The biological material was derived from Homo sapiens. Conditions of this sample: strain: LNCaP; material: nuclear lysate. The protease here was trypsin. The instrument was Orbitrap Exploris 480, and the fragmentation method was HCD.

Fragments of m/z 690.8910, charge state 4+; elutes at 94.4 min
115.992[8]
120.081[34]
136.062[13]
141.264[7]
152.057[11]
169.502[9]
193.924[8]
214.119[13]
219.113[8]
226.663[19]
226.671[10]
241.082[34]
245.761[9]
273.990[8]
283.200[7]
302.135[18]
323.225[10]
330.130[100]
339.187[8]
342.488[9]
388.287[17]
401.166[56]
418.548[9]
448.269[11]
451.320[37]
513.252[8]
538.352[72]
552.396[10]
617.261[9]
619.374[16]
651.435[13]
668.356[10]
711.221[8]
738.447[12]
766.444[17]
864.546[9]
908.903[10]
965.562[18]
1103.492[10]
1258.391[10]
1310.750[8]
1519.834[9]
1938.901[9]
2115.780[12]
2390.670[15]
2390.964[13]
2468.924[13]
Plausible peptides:
#1 (+42.01)-TDAAVSFAK(+304.21)DFLAGGVAAAISK(+304.21) (prob. 90%)
PTMs: acetylation on the N-terminus, a TMTpro tag on K9 and a TMTpro tag on K22 | Calculated mass: 2759.5355 Da | Mass error: -0.2 ppm | Explained intensity: 56% | Bond coverage: 6 of 21 | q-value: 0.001 | Protein: ADP/ATP translocase 2 (SLC25A5, P05141) | Location: 2-23 | Measured neutral mass: 2759.535 Da | Order not shown by the fragments: T1-A3, V5-V16
Matched peaks:
115.992[8] [unknown]
120.081[34] [immonium F]
136.062[13] [unknown]
141.264[7] [unknown]
152.057[11] [unknown]
169.502[9] [unknown]
193.924[8] [unknown]
214.119[13] [internal-GGV]
219.113[8] [internal-FA]
226.663[19] [unknown]
226.671[10] [unknown]
241.082[34] [b(2)-H2O]
245.761[9] [unknown]
273.990[8] [unknown]
283.200[7] [unknown]
302.135[18] [a(3)]
323.225[10] [unknown]
330.130[100] [b(3)]
339.187[8] [unknown]
342.488[9] [unknown]
388.287[17] [unknown]
401.166[56] [b(4)]
418.548[9] [unknown]
448.269[11] [unknown]
451.320[37] [y(1)]
513.252[8] [unknown]
538.352[72] [y(2)]
552.396[10] [unknown]
617.261[9] [unknown]
619.374[16] [internal-AK(+304.21)D]
651.435[13] [y(3)]
668.356[10] [unknown]
711.221[8] [unknown]
738.447[12] [internal-SFAK(+304.21)]
766.444[17] [internal-FAK(+304.21)D]
864.546[9] [y(6)]
908.903[10] [unknown]
965.562[18] [unknown]
1103.492[10] [unknown]
1258.391[10] [unknown]
1310.750[8] [unknown]
1519.834[9] [unknown]
1938.901[9] [unknown]
2115.780[12] [unknown]
2390.670[15] [unknown]
2390.964[13] [unknown]
2468.924[13] [unknown]